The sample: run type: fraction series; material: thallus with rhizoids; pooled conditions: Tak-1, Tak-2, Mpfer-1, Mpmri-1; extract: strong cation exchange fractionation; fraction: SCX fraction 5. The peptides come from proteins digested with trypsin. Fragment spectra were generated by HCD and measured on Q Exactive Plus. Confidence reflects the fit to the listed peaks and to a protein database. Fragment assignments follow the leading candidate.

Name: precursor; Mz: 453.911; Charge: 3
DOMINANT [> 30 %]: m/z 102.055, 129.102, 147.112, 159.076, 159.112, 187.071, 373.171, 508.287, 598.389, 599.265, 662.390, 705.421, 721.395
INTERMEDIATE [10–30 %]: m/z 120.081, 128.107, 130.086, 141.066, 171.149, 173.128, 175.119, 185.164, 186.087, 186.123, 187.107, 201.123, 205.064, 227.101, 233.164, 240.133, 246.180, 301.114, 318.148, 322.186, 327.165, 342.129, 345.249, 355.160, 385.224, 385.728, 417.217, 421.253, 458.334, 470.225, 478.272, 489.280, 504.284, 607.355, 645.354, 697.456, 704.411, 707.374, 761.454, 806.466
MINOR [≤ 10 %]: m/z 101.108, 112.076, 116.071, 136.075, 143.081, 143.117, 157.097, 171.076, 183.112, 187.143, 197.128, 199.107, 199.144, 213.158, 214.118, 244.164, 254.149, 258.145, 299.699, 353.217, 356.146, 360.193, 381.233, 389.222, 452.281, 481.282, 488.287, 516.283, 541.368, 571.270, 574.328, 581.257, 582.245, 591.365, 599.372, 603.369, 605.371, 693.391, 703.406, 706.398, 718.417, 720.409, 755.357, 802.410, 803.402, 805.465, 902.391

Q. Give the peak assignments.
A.
  101.108 a1
  102.055 immonium E
  129.102 y1-H2O
  130.086 y1-NH3
  147.112 y1
  173.128 y3^2+
  227.101 b4-NH3^2+
  240.133 b2-H2O
  246.180 y2
  258.145 b2
  318.148 GM[Oxidation]L internal
  342.129 EDP internal
  345.249 y3
  355.160 b3-H2O
  356.146 b3-NH3
  360.193 M[Oxidation]LV internal
  373.171 b3
  381.233 y7^2+
  417.217 VGM[Oxidation]L internal
  458.334 y4
  470.225 b4
  541.368 y5-CH4SO
  571.270 a5
  581.257 b5-H2O
  582.245 b5-NH3
  598.389 y6-CH4SO
  599.265 b5
  605.371 y5
  662.390 y6
  697.456 y7-CH4SO
  755.357 b7
  761.454 y7
  902.391 b8

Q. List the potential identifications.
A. KEDPEVGM[Oxidation]LVVK (confidence 0.99)
Apparently also in the isolation window: DANVSVFR/2 at m/z 454.23, with y1 175.119, b2 187.071, b3 301.114, y2 322.186, y3 421.253, y4 508.287, y5 607.355, y6 721.395